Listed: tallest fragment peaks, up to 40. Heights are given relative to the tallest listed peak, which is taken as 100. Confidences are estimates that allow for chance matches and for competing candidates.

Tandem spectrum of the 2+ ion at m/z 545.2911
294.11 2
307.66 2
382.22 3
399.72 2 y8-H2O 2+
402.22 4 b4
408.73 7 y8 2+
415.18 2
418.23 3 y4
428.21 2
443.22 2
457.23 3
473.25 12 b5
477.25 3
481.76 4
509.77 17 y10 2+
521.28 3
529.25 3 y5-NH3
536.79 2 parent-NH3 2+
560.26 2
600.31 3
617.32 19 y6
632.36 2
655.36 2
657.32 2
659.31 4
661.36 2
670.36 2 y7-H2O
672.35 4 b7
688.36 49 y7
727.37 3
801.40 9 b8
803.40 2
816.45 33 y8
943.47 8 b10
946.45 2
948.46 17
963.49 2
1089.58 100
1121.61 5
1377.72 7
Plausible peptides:
#1 AAMKAAQEAAK (confident)
Chemical formula: C45H80N14O15S
Calculated mass: 1088.5648 Da
Error: +2.6 ppm
Explained intensity: 49%
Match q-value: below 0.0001
Protein match: Large ribosomal subunit protein bL25 (rplY, A5FKV4)
Position in protein: 182-192
Protein's organism: Flavobacterium johnsoniae
Observed mass: 1088.568 Da

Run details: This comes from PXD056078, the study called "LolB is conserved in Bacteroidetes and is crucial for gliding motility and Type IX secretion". Organism(s): Flavobacterium johnsoniae. Protease: trypsin. Spectrometer: timsTOF Pro.